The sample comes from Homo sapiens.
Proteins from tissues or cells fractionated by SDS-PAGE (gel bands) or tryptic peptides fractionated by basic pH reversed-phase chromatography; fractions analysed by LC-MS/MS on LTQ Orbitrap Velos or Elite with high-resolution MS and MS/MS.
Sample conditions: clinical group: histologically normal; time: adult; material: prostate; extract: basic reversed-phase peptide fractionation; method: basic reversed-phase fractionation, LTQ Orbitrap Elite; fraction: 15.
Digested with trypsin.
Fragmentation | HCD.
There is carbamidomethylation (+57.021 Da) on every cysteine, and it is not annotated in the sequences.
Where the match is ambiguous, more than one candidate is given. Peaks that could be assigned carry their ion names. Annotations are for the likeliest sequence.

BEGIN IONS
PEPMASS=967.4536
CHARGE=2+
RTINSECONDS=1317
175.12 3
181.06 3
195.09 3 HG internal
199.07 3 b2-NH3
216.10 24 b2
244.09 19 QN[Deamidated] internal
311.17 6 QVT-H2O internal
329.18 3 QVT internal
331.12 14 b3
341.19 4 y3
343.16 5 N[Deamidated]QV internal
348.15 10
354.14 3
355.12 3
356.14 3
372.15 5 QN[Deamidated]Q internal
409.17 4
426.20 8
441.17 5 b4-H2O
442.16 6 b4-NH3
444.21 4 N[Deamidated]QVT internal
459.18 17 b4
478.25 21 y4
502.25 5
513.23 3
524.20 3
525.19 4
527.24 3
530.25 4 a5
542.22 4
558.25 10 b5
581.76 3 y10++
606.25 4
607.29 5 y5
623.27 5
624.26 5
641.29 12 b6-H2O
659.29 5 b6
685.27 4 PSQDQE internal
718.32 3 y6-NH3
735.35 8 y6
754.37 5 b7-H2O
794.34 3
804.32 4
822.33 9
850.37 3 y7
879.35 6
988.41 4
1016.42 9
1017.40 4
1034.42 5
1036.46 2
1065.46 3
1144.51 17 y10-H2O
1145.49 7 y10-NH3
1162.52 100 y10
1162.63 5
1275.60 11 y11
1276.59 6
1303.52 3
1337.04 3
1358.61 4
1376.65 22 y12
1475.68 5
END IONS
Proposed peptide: SQN[Deamidated]QVTIPSQDQEHGHK [0.95]
Formula: C79H124N26O31 | Matched intensity: 71% | Bonds covered: 11 of 16 | Protein: Semenogelin-2 (SEMG2, Q02383) | Precursor neutral mass: 1932.893 Da | Residues whose order the peaks leave open: S1-Q2, P8-Q10, G15-K17